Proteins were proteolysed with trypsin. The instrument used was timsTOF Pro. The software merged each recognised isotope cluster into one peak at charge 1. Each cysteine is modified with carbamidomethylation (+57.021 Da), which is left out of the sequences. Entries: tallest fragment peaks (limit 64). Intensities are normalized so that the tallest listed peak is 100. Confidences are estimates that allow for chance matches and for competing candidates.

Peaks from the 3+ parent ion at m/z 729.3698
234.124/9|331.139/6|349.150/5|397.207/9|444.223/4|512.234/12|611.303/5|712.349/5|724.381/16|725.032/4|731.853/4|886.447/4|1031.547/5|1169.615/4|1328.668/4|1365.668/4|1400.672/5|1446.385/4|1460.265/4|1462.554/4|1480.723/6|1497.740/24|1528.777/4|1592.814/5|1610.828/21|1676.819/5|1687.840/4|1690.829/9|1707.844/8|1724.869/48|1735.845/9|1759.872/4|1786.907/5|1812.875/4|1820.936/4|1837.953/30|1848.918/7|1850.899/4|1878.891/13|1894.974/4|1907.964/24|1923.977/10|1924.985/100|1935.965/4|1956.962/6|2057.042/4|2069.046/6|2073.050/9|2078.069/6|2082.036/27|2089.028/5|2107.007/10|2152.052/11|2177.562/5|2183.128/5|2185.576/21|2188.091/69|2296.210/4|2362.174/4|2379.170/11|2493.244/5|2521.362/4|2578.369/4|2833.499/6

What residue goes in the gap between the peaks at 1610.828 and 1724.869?
Here the gap is 114.041, a match for asparagine (N) with its residue mass of 114.043.

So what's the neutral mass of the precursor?
Applying (m/z − 1.00728) × 3 yields 2185.088 Da.

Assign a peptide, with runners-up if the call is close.
NFSLNLNTNHGHILVDYSK (99%)

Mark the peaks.
1924.985  y17
1724.869  y15
1837.953  y16
1907.964  y17-NH3
1497.740  y13
1610.828  y14
724.381  y6
512.234  y4
397.207  y3
234.124  a2
1707.844  y15-NH3
331.139  b3-H2O
1480.723  y13-NH3
1592.814  y14-H2O
349.150  b3
611.303  y5
1031.547  y9
444.223  b4-H2O
886.447  b8-H2O
1820.936  y16-NH3

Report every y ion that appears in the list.
y3, y4, y5, y6, y9, y13, y14, y15, y16 and y17.

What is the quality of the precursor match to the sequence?
The theoretical m/z is 729.3711, which gives an error of -1.8 ppm.

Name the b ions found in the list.
b3.

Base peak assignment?
The ion y17 accounts for m/z 1924.985: the last 17 residues (SLNLNTNHGHILVDYSK), charge 1+.